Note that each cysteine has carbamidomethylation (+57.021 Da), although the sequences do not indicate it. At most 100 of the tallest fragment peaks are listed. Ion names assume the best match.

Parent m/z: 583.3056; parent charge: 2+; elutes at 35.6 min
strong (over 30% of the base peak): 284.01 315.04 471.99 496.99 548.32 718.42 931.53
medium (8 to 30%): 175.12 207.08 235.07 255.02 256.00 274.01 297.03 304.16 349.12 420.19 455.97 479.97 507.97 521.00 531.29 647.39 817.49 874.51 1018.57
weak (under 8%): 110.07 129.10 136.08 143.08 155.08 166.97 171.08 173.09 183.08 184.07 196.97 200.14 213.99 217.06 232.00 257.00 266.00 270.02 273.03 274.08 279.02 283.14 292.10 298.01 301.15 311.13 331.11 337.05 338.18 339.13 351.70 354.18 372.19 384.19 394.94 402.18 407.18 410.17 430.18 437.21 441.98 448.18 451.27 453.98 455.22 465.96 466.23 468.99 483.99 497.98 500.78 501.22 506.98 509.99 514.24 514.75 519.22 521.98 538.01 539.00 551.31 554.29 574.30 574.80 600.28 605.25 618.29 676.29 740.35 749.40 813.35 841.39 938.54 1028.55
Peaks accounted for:
- 175.12: y1 +R
- 338.18: y2 +Y
- 451.27: y3 +L
- 548.32: y4 +P
- 647.39: y5 +V
- 718.42: y6 +A
- 817.49: y7 +V
- 874.51: y8 +G
- 931.53: y9 +G
- 1018.57: y10 +S
- 235.07: b2 +M(ox)S
- 292.10: b3 +G
- 349.12: b4 +G
- 448.18: b5 +V
- 519.22: b6 +A
- 618.29: b7 +V
- 531.29: y4-NH3
- 500.78: y10-H2O^2
- 171.08: b2-CH4SO
- 217.06: b2-H2O
- 274.08: b3-H2O
- 331.11: b4-H2O
- 384.19: b5-CH4SO
- 430.18: b5-H2O
- 455.22: b6-CH4SO
- 501.22: b6-H2O
- 554.29: b7-CH4SO
- 600.28: b7-H2O
- 207.08: a2
- 420.19: a5
- 551.31: precursor-CH4SO^2
- 574.30: precursor-H2O^2
- 301.15: internal SGGV
- 136.08: imm. Y
- 574.80: precursor-H2O^2 M+1
Top hit: M(ox)SGGVAVPLYR
Certainty: very high
Next best: none
Formula: C51H84N14O15S; Monoisotopic mass: 1164.5961 Da; Backbone bonds with an ion: 10 of 10; Protein's organism: Homo sapiens; Neutral mass: 1164.597 Da

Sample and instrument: Species of origin: Homo sapiens. Fragmented by HCD.